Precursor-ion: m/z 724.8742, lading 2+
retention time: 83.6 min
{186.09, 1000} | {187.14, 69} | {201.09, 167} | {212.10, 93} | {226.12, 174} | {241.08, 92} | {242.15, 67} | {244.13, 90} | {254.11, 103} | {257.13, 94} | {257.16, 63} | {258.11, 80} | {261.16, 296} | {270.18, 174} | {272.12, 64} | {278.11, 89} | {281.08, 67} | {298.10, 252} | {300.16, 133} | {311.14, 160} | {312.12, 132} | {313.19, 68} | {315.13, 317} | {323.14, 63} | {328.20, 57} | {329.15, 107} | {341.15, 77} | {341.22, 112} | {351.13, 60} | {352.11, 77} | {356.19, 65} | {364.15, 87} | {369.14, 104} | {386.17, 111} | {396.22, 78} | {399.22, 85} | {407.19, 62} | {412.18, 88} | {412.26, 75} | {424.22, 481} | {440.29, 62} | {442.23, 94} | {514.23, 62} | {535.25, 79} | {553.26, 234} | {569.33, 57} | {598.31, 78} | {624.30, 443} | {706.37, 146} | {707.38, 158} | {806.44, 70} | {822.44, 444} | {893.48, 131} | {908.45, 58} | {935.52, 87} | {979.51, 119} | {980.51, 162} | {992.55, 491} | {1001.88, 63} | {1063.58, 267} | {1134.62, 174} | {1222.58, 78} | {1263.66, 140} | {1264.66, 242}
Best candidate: GQEAAGIVVAEYNK [0.99]
Chemical formula: C63H101N17O22
Calculated monoisotopic mass: 1447.7307 Da
Explained intensity: 69%
Cleavages seen: 10 of 13
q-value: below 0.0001
Organism: Chlorobaculum tepidum
Fragment ions:
{186.09, 1000} b2 | {187.14, 69} unknown | {201.09, 167} internal-EA | {212.10, 93} unknown | {226.12, 174} unknown | {241.08, 92} unknown | {242.15, 67} internal-AGI | {244.13, 90} y2-NH3 | {254.11, 103} internal-EAA-H2O | {257.13, 94} unknown | {257.16, 63} unknown | {258.11, 80} internal-QE | {261.16, 296} y2 | {270.18, 174} internal-GIV | {272.12, 64} internal-EAA | {278.11, 89} internal-YN | {281.08, 67} unknown | {298.10, 252} b3-NH3 | {300.16, 133} internal-VAE | {311.14, 160} internal-QEA-H2O | {312.12, 132} unknown | {313.19, 68} internal-AAGI | {315.13, 317} b3 | {323.14, 63} unknown | {328.20, 57} unknown | {329.15, 107} internal-QEA | {341.15, 77} unknown | {341.22, 112} internal-AGIV | {351.13, 60} unknown | {352.11, 77} unknown | {356.19, 65} unknown | {364.15, 87} internal-AEY | {369.14, 104} b4-NH3 | {386.17, 111} b4 | {396.22, 78} unknown | {399.22, 85} internal-VVAE | {407.19, 62} y3-NH3 | {412.18, 88} unknown | {412.26, 75} unknown | {424.22, 481} y3 | {440.29, 62} unknown | {442.23, 94} unknown | {514.23, 62} b6 | {535.25, 79} y4-H2O | {553.26, 234} y4 | {569.33, 57} unknown | {598.31, 78} unknown | {624.30, 443} y5 | {706.37, 146} unknown | {707.38, 158} unknown | {806.44, 70} unknown | {822.44, 444} y7 | {893.48, 131} unknown | {908.45, 58} unknown | {935.52, 87} y8 | {979.51, 119} unknown | {980.51, 162} unknown | {992.55, 491} y9 | {1001.88, 63} unknown | {1063.58, 267} y10 | {1134.62, 174} y11 | {1222.58, 78} unknown | {1263.66, 140} y12 | {1264.66, 242} unknown

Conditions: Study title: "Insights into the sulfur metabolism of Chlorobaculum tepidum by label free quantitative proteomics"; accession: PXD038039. The sample originates from Chlorobaculum tepidum TLS. The sample: material: whole cell lysate; time: 20 hours post incubation. enzyme=trypsin. Fragmentation type: HCD.